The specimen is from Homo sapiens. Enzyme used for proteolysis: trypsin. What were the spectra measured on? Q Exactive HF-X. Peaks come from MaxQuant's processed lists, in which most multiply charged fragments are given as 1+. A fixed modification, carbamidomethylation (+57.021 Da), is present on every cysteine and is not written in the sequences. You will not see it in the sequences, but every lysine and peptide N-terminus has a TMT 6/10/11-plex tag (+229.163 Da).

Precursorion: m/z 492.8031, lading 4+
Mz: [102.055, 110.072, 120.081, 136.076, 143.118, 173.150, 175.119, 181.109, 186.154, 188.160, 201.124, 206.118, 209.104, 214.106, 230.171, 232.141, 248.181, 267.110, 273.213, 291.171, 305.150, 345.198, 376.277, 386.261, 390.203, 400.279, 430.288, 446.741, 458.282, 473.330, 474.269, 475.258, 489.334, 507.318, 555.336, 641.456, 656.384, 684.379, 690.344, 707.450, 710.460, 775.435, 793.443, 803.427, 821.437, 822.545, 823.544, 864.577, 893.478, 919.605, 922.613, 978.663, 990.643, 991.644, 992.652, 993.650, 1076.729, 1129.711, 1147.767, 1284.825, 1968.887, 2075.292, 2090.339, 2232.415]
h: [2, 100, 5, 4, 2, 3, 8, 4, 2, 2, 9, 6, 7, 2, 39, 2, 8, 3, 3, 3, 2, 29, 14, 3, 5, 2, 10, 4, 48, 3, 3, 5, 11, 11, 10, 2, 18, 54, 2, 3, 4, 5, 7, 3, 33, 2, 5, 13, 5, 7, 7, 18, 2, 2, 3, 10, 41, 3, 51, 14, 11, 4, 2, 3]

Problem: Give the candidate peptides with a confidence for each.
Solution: DLPEHAVLKMK
Conf.: confident, 99%

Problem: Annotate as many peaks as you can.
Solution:
102.055: E immonium
110.072: H immonium
181.109: internal HA-CO
209.104: internal HA
230.171: whole tag
267.110: internal EH
345.198: b1
376.277: y1
430.288: a2
446.741: b6++
458.282: b2
489.334: y4++
507.318: y2
555.336: b3
641.456: internal AVLK
656.384: a4
684.379: b4
793.443: a5
803.427: b5-H2O
821.437: b5
864.577: y3
1076.729: y5
1147.767: y6
1284.825: y7

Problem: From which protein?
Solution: Heterogeneous nuclear ribonucleoprotein U (HNRNPU, Q00839), residues 627 to 637.

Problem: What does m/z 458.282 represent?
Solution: m/z 458.282 = b2; the first 2 residues (DL), charge 1+.

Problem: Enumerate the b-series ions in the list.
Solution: b1, b2, b3, b4, b5 and b6.

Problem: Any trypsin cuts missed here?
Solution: The count is 1, after K9.